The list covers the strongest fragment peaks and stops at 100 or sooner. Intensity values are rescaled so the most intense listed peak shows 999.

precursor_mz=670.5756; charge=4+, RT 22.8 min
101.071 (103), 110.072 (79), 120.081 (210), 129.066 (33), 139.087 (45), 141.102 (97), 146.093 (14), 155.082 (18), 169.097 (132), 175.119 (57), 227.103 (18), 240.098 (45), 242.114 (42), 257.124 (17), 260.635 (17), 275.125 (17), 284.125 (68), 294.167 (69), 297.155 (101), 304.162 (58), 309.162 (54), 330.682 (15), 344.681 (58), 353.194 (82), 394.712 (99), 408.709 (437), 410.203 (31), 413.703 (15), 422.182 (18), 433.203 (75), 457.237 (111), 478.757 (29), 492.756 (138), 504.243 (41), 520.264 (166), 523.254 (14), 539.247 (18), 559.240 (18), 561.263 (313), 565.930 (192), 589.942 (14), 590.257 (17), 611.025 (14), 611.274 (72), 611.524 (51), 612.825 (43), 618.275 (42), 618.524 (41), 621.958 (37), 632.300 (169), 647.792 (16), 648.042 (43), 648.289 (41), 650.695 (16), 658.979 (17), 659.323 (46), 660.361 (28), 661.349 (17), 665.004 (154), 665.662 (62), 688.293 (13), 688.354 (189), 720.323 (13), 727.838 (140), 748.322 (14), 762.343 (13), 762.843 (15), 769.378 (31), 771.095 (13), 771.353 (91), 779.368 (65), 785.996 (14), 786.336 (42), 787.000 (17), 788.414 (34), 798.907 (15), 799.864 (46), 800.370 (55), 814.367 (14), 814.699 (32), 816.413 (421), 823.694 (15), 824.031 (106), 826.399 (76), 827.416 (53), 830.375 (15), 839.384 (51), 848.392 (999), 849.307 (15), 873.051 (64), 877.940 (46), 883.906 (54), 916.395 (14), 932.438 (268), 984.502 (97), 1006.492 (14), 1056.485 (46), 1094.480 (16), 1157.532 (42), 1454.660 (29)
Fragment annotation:
imm Q: 101.071
imm H: 110.072
PA-CO internal: 141.102
PG internal: 155.082
PA internal: 169.097
y1: 175.119
PE internal: 227.103
PGS internal: 242.114
b4++: 260.635
EGP internal: 284.125
b2: 294.167
PAQ internal: 297.155
b5++: 309.162
b6++: 344.681
b7++: 408.709
PAPGS internal: 410.203
y7++: 413.703
y3: 422.182
b8++: 457.237
b9++: 492.756
b4: 520.264
PEPAQ internal: 523.254
PGSPAE internal: 539.247
y4: 559.240
y16+++: 565.930
y18+++: 621.958
a6: 660.361
b6: 688.354
y13++: 727.838
y14-H2O++: 762.343
y14-NH3++: 762.843
y6: 769.378
y14++: 771.353
a7: 788.414
y15++: 799.864
y15++ isotope: 800.370
b7: 816.413
y7: 826.399
y16-H2O++: 839.384
y16++: 848.392
y17++: 883.906
y18++: 932.438
b9: 984.502
y9: 1056.485
y10: 1157.532
y13: 1454.660
Peptide call: RHPEPAQPAPGSPAETTEGPLHC[+57.0215]SR
Match confidence: 99%
Not ruled out: -
Modifications: carbamidomethylation on C23
Chemical formula: C112H175N37O38S
Theoretical neutral mass: 2678.2619 Da
Precursor error: +4.2 ppm
Bond coverage: 17 of 24
Protein: Zinc finger protein 142 (ZNF142, P52746)
Protein positions: 1308-1332
Taxon: Homo sapiens

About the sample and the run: Species of origin: Homo sapiens. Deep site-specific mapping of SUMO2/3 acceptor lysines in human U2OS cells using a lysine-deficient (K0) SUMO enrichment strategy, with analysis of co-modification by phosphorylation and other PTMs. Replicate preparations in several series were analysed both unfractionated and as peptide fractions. Recorded for this sample: strain: U2OS; material: cells; method: Q Exactive HF; fraction: F3. Digestion of the proteins employed trypsin. Fragmented by HCD.